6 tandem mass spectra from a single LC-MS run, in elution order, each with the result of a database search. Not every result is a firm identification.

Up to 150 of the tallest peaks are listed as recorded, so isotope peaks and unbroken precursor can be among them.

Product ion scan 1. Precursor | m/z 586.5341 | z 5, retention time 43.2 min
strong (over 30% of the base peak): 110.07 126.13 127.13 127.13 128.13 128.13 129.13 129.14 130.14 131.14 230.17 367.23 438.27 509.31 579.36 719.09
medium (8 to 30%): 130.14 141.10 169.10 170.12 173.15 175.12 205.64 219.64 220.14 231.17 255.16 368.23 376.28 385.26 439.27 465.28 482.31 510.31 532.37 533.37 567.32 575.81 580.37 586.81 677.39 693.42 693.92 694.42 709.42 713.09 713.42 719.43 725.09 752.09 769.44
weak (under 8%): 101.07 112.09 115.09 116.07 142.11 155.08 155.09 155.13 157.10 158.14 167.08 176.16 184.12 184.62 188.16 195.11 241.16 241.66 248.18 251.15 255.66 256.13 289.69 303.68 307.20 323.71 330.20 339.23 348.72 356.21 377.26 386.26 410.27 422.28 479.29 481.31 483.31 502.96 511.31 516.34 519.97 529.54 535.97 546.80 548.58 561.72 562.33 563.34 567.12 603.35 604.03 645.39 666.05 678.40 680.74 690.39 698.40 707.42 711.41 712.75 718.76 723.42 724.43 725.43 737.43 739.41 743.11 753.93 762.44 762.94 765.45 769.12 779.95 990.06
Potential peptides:
1) [TMT6plex]-HAAPAPSAK[TMT6plex]SS[Phospho]PSK[TMT6plex]HQPPPIR	more likely than not
2) [TMT6plex]-HAAPAPSAK[TMT6plex]S[Phospho]SPSK[TMT6plex]HQPPPIR	less likely
Localization is not certain.
Neutral mass: 2927.634 Da
Annotated peaks for the first candidate:
- 175.12: y(1)
- 385.26: y(3)
- 482.31: y(4)
- 579.36: y(5)
- 707.42: y(6)
- 693.42: y(10)^2
- 367.23: b(1)
- 184.12: b(1)^2
- 438.27: b(2)
- 219.64: b(2)^2
- 509.31: b(3)
- 255.16: b(3)^2
- 303.68: b(4)^2
- 677.39: b(5)
- 645.39: b(9)^2
- 465.28: y(4)-NH3
- 562.33: y(5)-NH3
- 690.39: y(6)-NH3
- 990.06: y(13)-H2O^2
- 330.20: b(5)-H2O^2
- 723.42: b(11)-H3PO4^2
- 339.23: a(1)
- 410.27: a(2)
- 481.31: a(3)
- 141.10: internal AP-CO
- 169.10: internal AP
- 195.11: internal PP
- 256.13: internal APS
- 516.34: internal SAK[TMT6plex]
- 101.07: Q immonium
- 110.07: H immonium
- 112.09: R-NH3 immonium
- 230.17: intact tag
- 126.13: reporter ion
- 127.13: reporter ion
- 127.13: reporter ion
- 128.13: reporter ion
- 128.13: reporter ion
- 129.13: reporter ion
- 129.14: reporter ion
- 130.14: reporter ion
- 130.14: reporter ion
- 131.14: reporter ion
- 142.11: internal AP-CO 13C
- 184.62: b(1)^2 13C
- 220.14: b(2)^2 13C
- 231.17: intact tag 13C
- 255.66: b(3)^2 13C
- 368.23: b(1) 13C
- 386.26: y(3) 13C
- 439.27: b(2) 13C
- 483.31: y(4) 13C
- 510.31: b(3) 13C
- 511.31: b(3) 13C2
- 580.37: y(5) 13C
- 678.40: b(5) 13C
- 693.92: y(10)^2 13C
- 694.42: y(10)^2 13C2

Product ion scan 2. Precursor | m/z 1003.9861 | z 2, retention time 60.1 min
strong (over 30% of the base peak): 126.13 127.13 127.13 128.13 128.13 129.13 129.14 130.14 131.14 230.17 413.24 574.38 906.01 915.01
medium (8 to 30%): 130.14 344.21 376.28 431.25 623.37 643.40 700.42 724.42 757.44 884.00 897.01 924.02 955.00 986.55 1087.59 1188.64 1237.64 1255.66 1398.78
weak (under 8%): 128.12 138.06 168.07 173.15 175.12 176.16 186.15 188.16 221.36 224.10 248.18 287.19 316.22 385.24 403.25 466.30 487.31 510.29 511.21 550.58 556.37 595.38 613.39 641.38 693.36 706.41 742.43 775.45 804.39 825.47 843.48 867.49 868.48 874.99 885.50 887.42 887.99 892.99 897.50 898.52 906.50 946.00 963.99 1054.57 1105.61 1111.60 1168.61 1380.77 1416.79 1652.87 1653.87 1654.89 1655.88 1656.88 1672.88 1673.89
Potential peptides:
1) [TMT6plex]-GGS[Phospho]PLTTTQGGS[Phospho]PTK[TMT6plex]	almost certain
Elemental formula: C73[13C]8H139N19[15N]2O33P2
Error: +2.4 ppm
Matched intensity: 68%
Neutral mass: 2005.958 Da
Annotated peaks:
- 376.28: y(1)
- 574.38: y(3)
- 287.19: b(1)
- 344.21: b(2)
- 511.21: b(3)
- 556.37: y(3)-H2O
- 643.40: y(4)-H3PO4
- 700.42: y(5)-H3PO4
- 757.44: y(6)-H3PO4
- 885.50: y(7)-H3PO4
- 986.55: y(8)-H3PO4
- 1087.59: y(9)-H3PO4
- 1188.64: y(10)-H3PO4
- 1398.78: y(12)-H3PO4
- 413.24: b(3)-H3PO4
- 510.29: b(4)-H3PO4
- 623.37: b(5)-H3PO4
- 724.42: b(6)-H3PO4
- 804.39: b(6)-H2O
- 825.47: b(7)-H3PO4
- 1054.57: b(9)-H3PO4
- 1111.60: b(10)-H3PO4
- 1168.61: b(11)-H3PO4
- 316.22: a(2)
- 955.00: parent-H3PO4^2
- 230.17: intact tag
- 126.13: reporter ion
- 127.13: reporter ion
- 127.13: reporter ion
- 128.12: reporter ion
- 128.13: reporter ion
- 128.13: reporter ion
- 129.13: reporter ion
- 129.14: reporter ion
- 130.14: reporter ion
- 130.14: reporter ion
- 131.14: reporter ion

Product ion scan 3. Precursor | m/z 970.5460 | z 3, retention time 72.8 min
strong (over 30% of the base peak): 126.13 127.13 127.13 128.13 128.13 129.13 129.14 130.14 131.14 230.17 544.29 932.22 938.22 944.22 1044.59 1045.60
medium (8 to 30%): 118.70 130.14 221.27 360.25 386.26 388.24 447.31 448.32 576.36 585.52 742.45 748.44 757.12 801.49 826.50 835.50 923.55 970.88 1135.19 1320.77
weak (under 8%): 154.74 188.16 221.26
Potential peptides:
1) [TMT6plex]-SASS[Phospho]PK[TMT6plex]PDTK[TMT6plex]VPQATAEAK[TMT6plex]	more likely than not
2) [TMT6plex]-SAS[Phospho]SPK[TMT6plex]PDTK[TMT6plex]VPQATAEAK[TMT6plex]	less likely
Localization is not certain.
Neutral mass: 2908.616 Da
Annotated peaks for the first candidate:
- 447.31: y(2)
- 576.36: y(3)
- 748.44: y(5)
- 1044.59: y(8)
- 801.49: y(11)^2
- 388.24: b(2)
- 742.45: y(10)-NH3^2
- 544.29: b(4)-H3PO4
- 360.25: a(2)
- 230.17: intact tag
- 126.13: reporter ion
- 127.13: reporter ion
- 127.13: reporter ion
- 128.13: reporter ion
- 128.13: reporter ion
- 129.13: reporter ion
- 129.14: reporter ion
- 130.14: reporter ion
- 130.14: reporter ion
- 131.14: reporter ion
- 448.32: y(2) 13C
- 1045.60: y(8) 13C

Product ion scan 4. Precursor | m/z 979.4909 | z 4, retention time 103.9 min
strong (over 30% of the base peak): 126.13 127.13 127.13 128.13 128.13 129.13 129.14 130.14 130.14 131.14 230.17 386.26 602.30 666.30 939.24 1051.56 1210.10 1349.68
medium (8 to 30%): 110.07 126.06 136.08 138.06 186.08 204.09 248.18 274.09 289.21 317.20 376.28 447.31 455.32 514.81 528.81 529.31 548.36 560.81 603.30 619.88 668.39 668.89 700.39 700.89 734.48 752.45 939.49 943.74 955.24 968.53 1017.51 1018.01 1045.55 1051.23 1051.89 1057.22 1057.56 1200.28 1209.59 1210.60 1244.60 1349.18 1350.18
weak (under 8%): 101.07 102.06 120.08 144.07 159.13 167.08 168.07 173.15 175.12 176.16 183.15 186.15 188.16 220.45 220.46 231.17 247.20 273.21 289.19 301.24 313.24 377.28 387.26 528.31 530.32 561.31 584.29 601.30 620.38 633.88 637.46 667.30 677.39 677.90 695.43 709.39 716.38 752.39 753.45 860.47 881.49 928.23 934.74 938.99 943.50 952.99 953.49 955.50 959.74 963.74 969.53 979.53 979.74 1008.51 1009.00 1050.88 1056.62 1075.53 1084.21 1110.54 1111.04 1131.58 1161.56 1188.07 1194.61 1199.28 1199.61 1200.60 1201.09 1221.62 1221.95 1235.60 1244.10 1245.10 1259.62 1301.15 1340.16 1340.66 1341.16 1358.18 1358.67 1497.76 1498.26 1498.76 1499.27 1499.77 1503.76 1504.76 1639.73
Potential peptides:
1) [TMT6plex]-SM[Oxidation]SDPK[TMT6plex]PLS[Phospho]PTADESSRAPFQYSEGFTAK[TMT6plex]	almost certain
Elemental formula: C160[13C]12H268N38[15N]3O58PS
Error: +7.4 ppm
Matched intensity: 63%
Neutral mass: 3913.934 Da
Annotated peaks:
- 376.28: y(1)
- 447.31: y(2)
- 548.36: y(3)
- 695.43: y(4)
- 752.45: y(5)
- 881.49: y(6)
- 968.53: y(7)
- 1131.58: y(8)
- 1503.76: y(11)
- 752.39: y(11)^2
- 952.99: y(15)^2
- 1017.51: y(16)^2
- 1110.54: y(18)^2
- 1209.59: y(20)^2
- 317.20: b(1)
- 666.30: b(4)
- 560.81: b(6)^2
- 1008.51: y(16)-H2O^2
- 1244.10: y(21)-H3PO4^2
- 1349.18: y(23)-H3PO4^2
- 602.30: b(4)-CH4SO
- 700.39: b(9)-H3PO4^2
- 289.21: a(1)
- 101.07: Q immonium
- 102.06: E immonium
- 120.08: F immonium
- 136.08: Y immonium
- 230.17: intact tag
- 126.13: reporter ion
- 127.13: reporter ion
- 127.13: reporter ion
- 128.13: reporter ion
- 128.13: reporter ion
- 129.13: reporter ion
- 129.14: reporter ion
- 130.14: reporter ion
- 130.14: reporter ion
- 131.14: reporter ion
- 231.17: intact tag 13C
- 377.28: y(1) 13C
- 561.31: b(6)^2 13C
- 603.30: b(4)-CH4SO 13C
- 667.30: b(4) 13C
- 700.89: b(9)-H3PO4^2 13C
- 753.45: y(5) 13C
- 953.49: y(15)^2 13C
- 969.53: y(7) 13C
- 1009.00: y(16)-H2O^2 13C
- 1018.01: y(16)^2 13C
- 1111.04: y(18)^2 13C
- 1210.10: y(20)^2 13C
- 1210.60: y(20)^2 13C2
- 1244.60: y(21)-H3PO4^2 13C
- 1245.10: y(21)-H3PO4^2 13C2
- 1349.68: y(23)-H3PO4^2 13C
- 1350.18: y(23)-H3PO4^2 13C2
- 1504.76: y(11) 13C

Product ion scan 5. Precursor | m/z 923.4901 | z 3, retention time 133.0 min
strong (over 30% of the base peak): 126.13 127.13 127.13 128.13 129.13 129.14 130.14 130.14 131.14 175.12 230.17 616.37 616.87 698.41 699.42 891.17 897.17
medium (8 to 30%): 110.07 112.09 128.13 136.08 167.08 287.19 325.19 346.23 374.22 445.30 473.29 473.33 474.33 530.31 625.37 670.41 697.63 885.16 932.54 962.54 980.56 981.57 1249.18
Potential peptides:
1) [TMT6plex]-GSVGPAPS[Phospho]LSELDLRPPSPINLSR	about even
2) [TMT6plex]-GSVGPAPSLSELDLRPPS[Phospho]PINLSR	less likely
3) [TMT6plex]-GSVGPAPSLS[Phospho]ELDLRPPSPINLSR	less likely
Localization is not certain.
Neutral mass: 2767.448 Da
Annotated peaks for the first candidate:
- 175.12: y(1)
- 699.42: y(6)
- 980.56: y(9)
- 625.37: y(11)^2
- 287.19: b(1)
- 374.22: b(2)
- 473.29: b(3)
- 530.31: b(4)
- 698.41: b(6)
- 962.54: y(9)-H2O
- 616.37: y(11)-H2O^2
- 346.23: a(2)
- 445.30: a(3)
- 670.41: a(6)
- 325.19: internal PIN
- 112.09: R-NH3 immonium
- 230.17: intact tag
- 126.13: reporter ion
- 127.13: reporter ion
- 127.13: reporter ion
- 128.13: reporter ion
- 128.13: reporter ion
- 129.13: reporter ion
- 129.14: reporter ion
- 130.14: reporter ion
- 130.14: reporter ion
- 131.14: reporter ion
- 616.87: y(11)-H2O^2 13C
- 981.57: y(9) 13C

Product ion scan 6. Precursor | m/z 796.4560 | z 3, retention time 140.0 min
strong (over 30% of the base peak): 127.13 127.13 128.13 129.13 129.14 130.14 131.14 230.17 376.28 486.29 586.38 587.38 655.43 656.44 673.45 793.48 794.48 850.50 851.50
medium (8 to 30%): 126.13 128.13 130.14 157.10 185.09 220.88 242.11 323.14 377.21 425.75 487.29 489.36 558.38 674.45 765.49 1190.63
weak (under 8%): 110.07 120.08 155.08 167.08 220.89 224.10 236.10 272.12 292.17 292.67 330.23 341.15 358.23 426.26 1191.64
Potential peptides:
1) [TMT6plex]-QQPPLGPSSSLLS[Phospho]LPSLK[TMT6plex]	about even
2) [TMT6plex]-QQPPLGPSSSLLSLPS[Phospho]LK[TMT6plex]	less likely
3) [TMT6plex]-QQPPLGPS[Phospho]SSLLSLPSLK[TMT6plex]	less likely
4) [TMT6plex]-QQPPLGPSSS[Phospho]LLSLPSLK[TMT6plex]	less likely
Localization is not certain.
Neutral mass: 2386.346 Da
Annotated peaks for the first candidate:
- 376.28: y(1)
- 489.36: y(2)
- 673.45: y(4)
- 358.23: b(1)
- 486.29: b(2)
- 793.48: b(5)
- 850.50: b(6)
- 558.38: y(3)-H2O
- 655.43: y(4)-H2O
- 1190.63: b(10)-H2O
- 330.23: a(1)
- 765.49: a(5)
- 155.08: internal GP
- 157.10: internal PS-CO
- 167.08: internal PS-H2O
- 185.09: internal PS
- 224.10: internal GPS-H2O
- 242.11: internal GPS
- 272.12: internal PSS
- 230.17: intact tag
- 126.13: reporter ion
- 127.13: reporter ion
- 127.13: reporter ion
- 128.13: reporter ion
- 128.13: reporter ion
- 129.13: reporter ion
- 129.14: reporter ion
- 130.14: reporter ion
- 130.14: reporter ion
- 131.14: reporter ion
- 487.29: b(2) 13C
- 656.44: y(4)-H2O 13C
- 674.45: y(4) 13C
- 794.48: b(5) 13C
- 851.50: b(6) 13C
- 1191.64: b(10)-H2O 13C

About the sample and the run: Sample species: Mus musculus. Urea lysis, trypsin digestion, TMT 6/10-plex labelling, pTyr IP plus IMAC, pSer/pThr motif IP, high-pH fractionation, Fe-NTA; nanoLC-MS/MS on Q Exactive Plus/HF-X Orbitrap, HCD. Conditions of this sample: method: TMT labelled, phosphopeptide enrichment, LC-MS/MS. Peptides were produced with trypsin as the protease. Peptide fragmentation: HCD.